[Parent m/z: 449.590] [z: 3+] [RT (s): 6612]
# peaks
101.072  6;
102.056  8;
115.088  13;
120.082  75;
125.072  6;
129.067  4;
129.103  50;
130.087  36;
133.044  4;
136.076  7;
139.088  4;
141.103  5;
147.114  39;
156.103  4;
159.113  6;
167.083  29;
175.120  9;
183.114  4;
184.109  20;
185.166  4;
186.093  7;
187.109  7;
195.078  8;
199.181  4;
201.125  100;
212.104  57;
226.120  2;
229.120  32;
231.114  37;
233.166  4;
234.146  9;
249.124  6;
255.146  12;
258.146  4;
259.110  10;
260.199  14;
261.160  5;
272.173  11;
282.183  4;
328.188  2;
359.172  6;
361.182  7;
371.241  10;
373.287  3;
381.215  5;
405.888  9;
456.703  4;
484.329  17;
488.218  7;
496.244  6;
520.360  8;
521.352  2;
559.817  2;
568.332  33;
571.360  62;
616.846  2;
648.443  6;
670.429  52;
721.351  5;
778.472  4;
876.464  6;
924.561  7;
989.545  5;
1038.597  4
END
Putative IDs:
- PNPNFEKFLIK (confidence 99%)
Molecular formula: C65H99N15O16
Matched intensity: 41%
Cleavages seen: 8 of 10
Source protein: Thiol S-methyltransferase TMT1A (TMT1A, Q9H8H3)
Residues: 99-109
Marked peaks:
immonium E: 102.06
immonium F: 120.08
y1-H2O: 129.10
y1-NH3: 130.09
y1: 147.11
a2: 184.11
b2-NH3: 195.08
b2: 212.10
y2: 260.20
int PNF: 359.17
y3: 373.29
int PNFE: 488.22
y4: 520.36
y9-NH3^2: 559.82
y9^2: 568.33
y10-NH3^2: 616.85
y5: 648.44
y7: 924.56
y8: 1038.60

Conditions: The sample under study is from Homo sapiens. Experimental condition: method: Q Exactive, LC-MS/MS. The fragments were produced by HCD.